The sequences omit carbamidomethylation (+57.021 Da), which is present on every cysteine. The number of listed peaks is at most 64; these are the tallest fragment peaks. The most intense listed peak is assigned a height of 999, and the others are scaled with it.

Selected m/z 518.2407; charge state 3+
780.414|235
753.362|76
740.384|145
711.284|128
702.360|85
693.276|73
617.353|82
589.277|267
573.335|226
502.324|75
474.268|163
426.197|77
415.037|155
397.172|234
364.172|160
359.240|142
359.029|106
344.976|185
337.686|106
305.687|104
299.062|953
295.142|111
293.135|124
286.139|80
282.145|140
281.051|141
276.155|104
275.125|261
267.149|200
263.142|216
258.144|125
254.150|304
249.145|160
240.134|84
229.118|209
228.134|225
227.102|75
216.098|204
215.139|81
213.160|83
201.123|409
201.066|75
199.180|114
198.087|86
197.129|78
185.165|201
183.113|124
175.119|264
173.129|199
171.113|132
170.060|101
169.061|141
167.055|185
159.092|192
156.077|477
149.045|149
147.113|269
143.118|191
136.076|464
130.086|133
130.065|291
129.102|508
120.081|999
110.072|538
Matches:
#1 EGIDLNTVEW[Dioxidation]AHH	0.40
Observed mass: 1551.700 Da
Annotation: 156.077 = y(1) +H; 293.135 = y(2) +H; 364.172 = y(3) +A; 711.284 = y(5) +EW[Dioxidation]; 275.125 = y(2)-H2O; 693.276 = y(5)-H2O; 169.061 = b(2)-H2O; 282.145 = b(3)-H2O; 397.172 = b(4)-H2O; 110.072 = immonium H; 159.092 = immonium W

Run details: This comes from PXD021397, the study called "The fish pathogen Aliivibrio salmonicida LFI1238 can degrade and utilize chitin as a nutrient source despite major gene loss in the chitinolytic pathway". Source organism: Aliivibrio salmonicida LFI1238. The sample: strain: LFI1238; medium: minimal medium with 1% beta-chitin as sole carbon source; time: mid-exponential phase. Proteins were digested with trypsin. Setup: Q Exactive, HCD.